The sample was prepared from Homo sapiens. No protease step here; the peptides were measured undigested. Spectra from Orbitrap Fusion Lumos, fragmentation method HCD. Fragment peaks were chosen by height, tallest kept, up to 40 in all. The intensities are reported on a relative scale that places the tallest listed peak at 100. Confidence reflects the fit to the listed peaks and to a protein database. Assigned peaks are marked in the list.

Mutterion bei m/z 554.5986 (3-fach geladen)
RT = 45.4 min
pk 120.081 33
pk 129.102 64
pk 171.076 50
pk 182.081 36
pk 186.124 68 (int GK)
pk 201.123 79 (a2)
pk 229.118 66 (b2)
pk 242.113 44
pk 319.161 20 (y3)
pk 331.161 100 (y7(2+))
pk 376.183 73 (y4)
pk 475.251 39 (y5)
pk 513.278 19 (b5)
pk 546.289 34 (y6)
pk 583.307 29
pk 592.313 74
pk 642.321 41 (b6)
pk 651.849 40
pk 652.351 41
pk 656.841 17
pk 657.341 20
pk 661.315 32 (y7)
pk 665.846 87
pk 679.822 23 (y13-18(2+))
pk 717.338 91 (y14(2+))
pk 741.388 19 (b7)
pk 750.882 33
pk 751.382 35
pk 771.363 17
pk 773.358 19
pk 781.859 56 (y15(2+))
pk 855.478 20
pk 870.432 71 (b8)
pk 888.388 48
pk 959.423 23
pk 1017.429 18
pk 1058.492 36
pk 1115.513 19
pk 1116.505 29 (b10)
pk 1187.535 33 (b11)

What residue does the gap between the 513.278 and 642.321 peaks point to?
With a residue mass of 129.043, glutamate (E) matches the gap of 129.043.

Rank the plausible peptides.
{"VEGAREVEMDAVGKDG": "99%"}

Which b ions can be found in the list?
b2, b5, b6, b7, b8, b10 and b11.

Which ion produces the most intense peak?
mz=331.161; ion=y7(2+); description=the last 7 residues (DAVGKDG), charge 2+

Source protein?
Carbamoyl-phosphate synthase [ammonia], mitochondrial (CPS1, P31327), residues 1170 to 1185.

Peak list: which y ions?
y3, y4, y5, y6, y7, y14 and y15.